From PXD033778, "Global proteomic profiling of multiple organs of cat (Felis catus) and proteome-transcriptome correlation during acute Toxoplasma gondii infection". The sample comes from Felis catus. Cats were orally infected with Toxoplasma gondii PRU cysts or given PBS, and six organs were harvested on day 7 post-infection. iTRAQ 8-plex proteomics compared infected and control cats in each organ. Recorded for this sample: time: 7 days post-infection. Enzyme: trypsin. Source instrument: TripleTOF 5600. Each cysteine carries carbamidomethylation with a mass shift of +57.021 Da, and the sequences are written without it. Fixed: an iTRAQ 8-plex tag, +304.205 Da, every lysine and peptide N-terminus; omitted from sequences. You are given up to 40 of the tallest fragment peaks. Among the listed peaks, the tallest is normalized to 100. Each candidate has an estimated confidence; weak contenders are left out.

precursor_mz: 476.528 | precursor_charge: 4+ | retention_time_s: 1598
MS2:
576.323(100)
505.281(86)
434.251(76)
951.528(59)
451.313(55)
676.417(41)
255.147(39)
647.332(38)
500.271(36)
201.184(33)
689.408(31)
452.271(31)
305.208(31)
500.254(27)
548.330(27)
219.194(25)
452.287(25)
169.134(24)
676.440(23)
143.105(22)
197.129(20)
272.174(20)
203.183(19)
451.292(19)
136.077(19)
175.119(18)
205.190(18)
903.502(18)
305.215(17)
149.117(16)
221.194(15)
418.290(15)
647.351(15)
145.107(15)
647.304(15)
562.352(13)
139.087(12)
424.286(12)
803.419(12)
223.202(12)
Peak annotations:
- 451.31: y1
- 676.44: y3
- 452.29: y5^2+
- 434.25: b1
- 505.28: b2
- 576.32: b3
- 689.41: b4
- 903.50: b6
- 562.35: y2-17
- 548.33: a3
- 305.21: cleaved tag
Peptide matches:
* EAAIVDPVQPQK 99%
Elemental formula: C71[13C]14H143N21[15N]2O25
Theoretical neutral mass: 1902.1036 Da
Bond coverage: 8 of 11
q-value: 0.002
Protein: Hydroxyacylglutathione hydrolase, mitochondrial (IGFALS, A0ABI7WDT4)
Protein positions: 73-84